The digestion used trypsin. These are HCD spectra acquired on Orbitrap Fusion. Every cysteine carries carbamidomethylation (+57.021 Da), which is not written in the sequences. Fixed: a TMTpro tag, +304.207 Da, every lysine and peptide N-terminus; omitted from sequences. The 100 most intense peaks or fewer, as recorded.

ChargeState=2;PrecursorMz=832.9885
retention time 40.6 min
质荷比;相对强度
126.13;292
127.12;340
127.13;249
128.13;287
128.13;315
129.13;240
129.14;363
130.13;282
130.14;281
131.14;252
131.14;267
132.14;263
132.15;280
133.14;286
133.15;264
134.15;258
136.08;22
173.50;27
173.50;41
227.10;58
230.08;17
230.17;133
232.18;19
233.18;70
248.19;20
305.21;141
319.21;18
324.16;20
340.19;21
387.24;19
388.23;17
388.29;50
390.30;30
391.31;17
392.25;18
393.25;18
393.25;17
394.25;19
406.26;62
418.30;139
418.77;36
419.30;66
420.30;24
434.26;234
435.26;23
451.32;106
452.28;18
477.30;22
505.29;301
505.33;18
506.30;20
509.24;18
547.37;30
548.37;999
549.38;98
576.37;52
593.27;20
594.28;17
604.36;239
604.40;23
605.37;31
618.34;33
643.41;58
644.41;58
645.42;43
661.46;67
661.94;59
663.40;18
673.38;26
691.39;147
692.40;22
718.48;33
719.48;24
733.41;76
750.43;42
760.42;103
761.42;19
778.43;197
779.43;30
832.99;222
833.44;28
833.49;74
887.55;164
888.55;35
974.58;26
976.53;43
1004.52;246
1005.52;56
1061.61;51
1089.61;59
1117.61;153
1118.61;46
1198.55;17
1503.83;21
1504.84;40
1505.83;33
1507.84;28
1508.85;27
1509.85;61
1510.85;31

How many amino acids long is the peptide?
Peptide length = 10 residues.

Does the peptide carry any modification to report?
Nope.

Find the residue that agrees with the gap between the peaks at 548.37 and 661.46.
They sit 113.09 apart, and that matches leucine or isoleucine (L/I) (residue mass 113.08).

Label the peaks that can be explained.
y1 +K 451.32
y2 +P 548.37
y3 +I 661.46
y5 +PE 887.55
y6 +S 974.58
y7 +S 1061.61
b1 +E 434.26
b2 +A 505.29
b3 +V 604.36
b4 +S 691.39
b5 +S 778.43
b7 +PE 1004.52
b8 +I 1117.61
b4-H2O 673.38
b5-H2O 760.42
a1 406.26
a2 477.30
a3 576.37
a4 663.40
a5 750.43
a7 976.53
a8 1089.61
p^2 832.99
internal PE 227.10
internal PEI 340.19
tag ion 305.21
reporter ion 126.13
reporter ion 127.12
reporter ion 127.13
reporter ion 128.13
reporter ion 128.13
reporter ion 129.13
reporter ion 129.14
reporter ion 130.13
reporter ion 130.14
reporter ion 131.14
reporter ion 131.14
reporter ion 132.14
reporter ion 132.15
reporter ion 133.14
reporter ion 133.15
reporter ion 134.15
b1 isotope 435.26
b2 isotope 506.30
y2 isotope 549.38
b3 isotope 605.37
b4 isotope 692.40
b5-H2O isotope 761.42
b5 isotope 779.43
p^2 isotope 833.49
y5 isotope 888.55
b7 isotope 1005.52
b8 isotope 1118.61

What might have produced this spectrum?
  EAVSSPEIPK (prob. 99%)

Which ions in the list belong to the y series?
y1, y2, y3, y5, y6 and y7.

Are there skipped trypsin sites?
Missed sites: 0.